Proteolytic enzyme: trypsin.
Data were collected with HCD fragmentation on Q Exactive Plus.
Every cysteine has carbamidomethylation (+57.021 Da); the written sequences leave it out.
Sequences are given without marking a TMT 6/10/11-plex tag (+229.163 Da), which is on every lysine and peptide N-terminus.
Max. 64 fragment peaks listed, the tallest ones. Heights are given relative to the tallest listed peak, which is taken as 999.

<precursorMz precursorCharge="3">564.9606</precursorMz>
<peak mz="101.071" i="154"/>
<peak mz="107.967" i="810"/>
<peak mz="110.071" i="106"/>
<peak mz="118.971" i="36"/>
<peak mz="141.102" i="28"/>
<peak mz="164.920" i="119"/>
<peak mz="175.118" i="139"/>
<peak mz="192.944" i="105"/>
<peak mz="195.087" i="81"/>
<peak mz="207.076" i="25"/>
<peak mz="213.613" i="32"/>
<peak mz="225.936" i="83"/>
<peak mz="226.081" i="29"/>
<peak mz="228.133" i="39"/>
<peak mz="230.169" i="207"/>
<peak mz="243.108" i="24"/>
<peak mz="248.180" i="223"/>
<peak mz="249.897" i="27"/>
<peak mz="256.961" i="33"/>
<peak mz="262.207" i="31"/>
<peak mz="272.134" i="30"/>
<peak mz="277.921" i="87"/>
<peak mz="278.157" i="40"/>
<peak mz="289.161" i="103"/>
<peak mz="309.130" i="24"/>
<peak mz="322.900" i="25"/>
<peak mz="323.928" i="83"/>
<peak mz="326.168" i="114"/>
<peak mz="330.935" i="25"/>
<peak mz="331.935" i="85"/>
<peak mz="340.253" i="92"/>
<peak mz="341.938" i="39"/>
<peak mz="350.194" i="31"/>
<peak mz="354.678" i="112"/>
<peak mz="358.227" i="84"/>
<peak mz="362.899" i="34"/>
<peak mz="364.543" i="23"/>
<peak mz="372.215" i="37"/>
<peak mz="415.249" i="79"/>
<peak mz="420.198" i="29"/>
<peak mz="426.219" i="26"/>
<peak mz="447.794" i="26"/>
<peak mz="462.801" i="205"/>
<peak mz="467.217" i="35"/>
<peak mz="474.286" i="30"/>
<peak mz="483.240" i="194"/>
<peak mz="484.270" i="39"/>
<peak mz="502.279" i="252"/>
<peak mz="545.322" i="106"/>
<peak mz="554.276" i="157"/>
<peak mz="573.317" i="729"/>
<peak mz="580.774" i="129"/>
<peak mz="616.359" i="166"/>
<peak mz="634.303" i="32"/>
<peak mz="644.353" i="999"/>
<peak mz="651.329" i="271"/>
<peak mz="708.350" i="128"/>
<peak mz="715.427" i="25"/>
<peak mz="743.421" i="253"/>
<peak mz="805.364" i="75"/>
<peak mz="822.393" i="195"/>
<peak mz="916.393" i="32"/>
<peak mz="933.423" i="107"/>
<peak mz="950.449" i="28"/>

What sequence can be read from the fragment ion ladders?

The precursor sits at m/z 564.9606 with charge 3+, so the neutral mass is 1691.860 Da.

Stepping through the y ions from the C-terminus, beginning from water plus a proton (19.018):
y1 175.118: +156.100 = R
y2 289.161: +114.043 = N
y3 426.219: +137.058 = H
y4 483.240: +57.021 = G
y5 554.276: +71.036 = A
y6 651.329: +97.053 = P
y7 708.350: +57.021 = G
y8 822.393: +114.043 = N
y9 950.449: +128.056 = Q
From the last y ion to the intact peptide (MH+): 742.42 = residues not identified by this step

b series, N-terminal residue first, counted from a proton (1.007):
b1 358.227: +357.220 = Q with the terminal +229.16
b2 415.249: +57.022 = G
b3 502.279: +87.030 = S
b4 573.317: +71.038 = A
b5 644.353: +71.036 = A
b6 743.421: +99.068 = V

We match the spectrum to QGSAAVQNGPAGHNR, calculated mass 1691.865 Da.

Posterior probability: 0.99
Peak identities:
101.071  imm(Q)
110.071  imm(H)
175.118  y1
195.087  int. GH
213.613  y3++
228.133  int. VQ
230.169  intact tag
243.108  int. QN
272.134  y2-NH3
289.161  y2
309.130  int. GHN
326.168  y6++
354.678  y7++
358.227  b1
415.249  b2
426.219  y3
467.217  y9-NH3++
474.286  a3
483.240  y4
484.270  b3-H2O
502.279  b3
545.322  a4
554.276  y5
573.317  b4
616.359  a5
634.303  y6-NH3
644.353  b5
651.329  y6
708.350  y7
715.427  a6
743.421  b6
805.364  y8-NH3
822.393  y8
933.423  y9-NH3
950.449  y9